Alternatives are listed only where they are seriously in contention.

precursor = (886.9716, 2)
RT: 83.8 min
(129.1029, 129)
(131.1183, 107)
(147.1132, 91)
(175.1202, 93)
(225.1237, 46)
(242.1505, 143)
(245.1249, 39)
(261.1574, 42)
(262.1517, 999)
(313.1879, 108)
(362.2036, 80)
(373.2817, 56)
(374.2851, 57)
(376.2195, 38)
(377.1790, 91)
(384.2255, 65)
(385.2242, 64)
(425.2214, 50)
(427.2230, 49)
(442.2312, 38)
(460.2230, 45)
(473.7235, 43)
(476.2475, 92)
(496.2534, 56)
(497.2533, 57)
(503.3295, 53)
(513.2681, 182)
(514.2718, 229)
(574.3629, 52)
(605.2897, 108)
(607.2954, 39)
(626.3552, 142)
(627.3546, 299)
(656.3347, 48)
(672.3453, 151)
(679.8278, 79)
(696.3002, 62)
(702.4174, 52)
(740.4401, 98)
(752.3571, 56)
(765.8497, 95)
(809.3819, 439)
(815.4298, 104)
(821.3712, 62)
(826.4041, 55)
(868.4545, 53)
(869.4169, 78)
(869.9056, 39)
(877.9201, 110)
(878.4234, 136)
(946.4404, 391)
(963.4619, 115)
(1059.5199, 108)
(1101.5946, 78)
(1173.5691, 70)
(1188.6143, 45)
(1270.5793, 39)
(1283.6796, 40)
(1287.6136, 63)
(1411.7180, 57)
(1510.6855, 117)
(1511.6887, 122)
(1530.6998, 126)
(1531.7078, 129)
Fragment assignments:
m/z 147.1132: y1
m/z 261.1574: y2
m/z 362.2036: y3
m/z 1101.5946: y10
m/z 672.3453: b5
m/z 868.4545: b7
m/z 1283.6796: b11
m/z 1411.7180: b12
m/z 129.1029: y1-H2O
Best candidate: RWETVPVSQSLQTNK
How sure: high, 90%
Alternatives: none in contention
PTMs: none; Chemical formula: C77H125N23O25; Mass error: +3.9 ppm; Bond coverage: 6 of 14; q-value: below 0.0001; Taxon: Mus musculus; Measured neutral mass: 1771.929 Da; Residues whose order the peaks leave open: R1-V5, P6-V7, S8-L11

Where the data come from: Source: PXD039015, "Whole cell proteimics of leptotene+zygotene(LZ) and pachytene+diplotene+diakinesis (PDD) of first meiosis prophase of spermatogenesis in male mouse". Sample origin: Mus musculus. The sample was digested using trypsin. Peptides were fragmented with HCD and the spectra were recorded on Q Exactive Plus.